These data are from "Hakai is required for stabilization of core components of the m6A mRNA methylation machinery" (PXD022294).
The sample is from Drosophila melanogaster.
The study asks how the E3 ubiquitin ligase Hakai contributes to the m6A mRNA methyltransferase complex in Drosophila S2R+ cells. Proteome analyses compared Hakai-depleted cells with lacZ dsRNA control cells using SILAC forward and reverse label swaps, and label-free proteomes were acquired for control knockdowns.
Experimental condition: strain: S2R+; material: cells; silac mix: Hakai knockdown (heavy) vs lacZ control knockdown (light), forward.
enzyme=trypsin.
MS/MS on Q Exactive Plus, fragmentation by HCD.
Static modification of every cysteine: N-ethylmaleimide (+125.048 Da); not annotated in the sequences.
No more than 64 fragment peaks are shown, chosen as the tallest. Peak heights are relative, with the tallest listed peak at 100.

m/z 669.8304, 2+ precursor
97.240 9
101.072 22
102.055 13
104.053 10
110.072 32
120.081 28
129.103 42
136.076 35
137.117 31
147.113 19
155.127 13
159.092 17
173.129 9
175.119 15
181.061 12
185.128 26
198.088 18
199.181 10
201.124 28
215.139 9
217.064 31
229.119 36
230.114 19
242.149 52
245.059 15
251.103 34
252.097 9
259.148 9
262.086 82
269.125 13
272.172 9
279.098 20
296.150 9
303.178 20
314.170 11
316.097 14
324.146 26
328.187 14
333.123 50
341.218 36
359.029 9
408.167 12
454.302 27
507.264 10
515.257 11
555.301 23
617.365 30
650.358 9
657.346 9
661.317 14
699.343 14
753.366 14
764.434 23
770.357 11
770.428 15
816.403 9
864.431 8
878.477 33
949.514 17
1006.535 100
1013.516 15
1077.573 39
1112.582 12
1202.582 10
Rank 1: M[Oxidation]NAGANFYIVGR[Label:13C(6)15N(4)] (confidence 0.99)
Modifications: oxidation on M1 and a heavy SILAC label on R12
Chemical formula: C52[13C]6H89N13[15N]4O17S
Calculated mass: 1337.6426 Da
Bond coverage: 10 of 11
Precursor neutral mass: 1337.646 Da
Fragment matches:
97.240 9 unassigned
101.072 22 unassigned
102.055 13 unassigned
104.053 10 imm M
110.072 32 unassigned
120.081 28 imm F
129.103 42 unassigned
136.076 35 imm Y
137.117 31 unassigned
147.113 19 unassigned
155.127 13 unassigned
159.092 17 unassigned
173.129 9 unassigned
175.119 15 unassigned
181.061 12 unassigned
185.128 26 y1
198.088 18 b2-CH4SO
199.181 10 unassigned
201.124 28 unassigned
215.139 9 unassigned
217.064 31 unassigned
229.119 36 unassigned
230.114 19 unassigned
242.149 52 y2
245.059 15 b2-NH3
251.103 34 unassigned
252.097 9 unassigned
259.148 9 unassigned
262.086 82 b2
269.125 13 b3-CH4SO
272.172 9 unassigned
279.098 20 unassigned
296.150 9 unassigned
303.178 20 unassigned
314.170 11 unassigned
316.097 14 b3-NH3
324.146 26 unassigned
328.187 14 unassigned
333.123 50 b3
341.218 36 y3
359.029 9 unassigned
408.167 12 unassigned
454.302 27 y4
507.264 10 unassigned
515.257 11 unassigned
555.301 23 unassigned
617.365 30 y5
650.358 9 unassigned
657.346 9 unassigned
661.317 14 parent-NH3(2+)
699.343 14 unassigned
753.366 14 unassigned
764.434 23 y6
770.357 11 unassigned
770.428 15 unassigned
816.403 9 unassigned
864.431 8 unassigned
878.477 33 y7
949.514 17 y8
1006.535 100 y9
1013.516 15 unassigned
1077.573 39 y10
1112.582 12 unassigned
1202.582 10 unassigned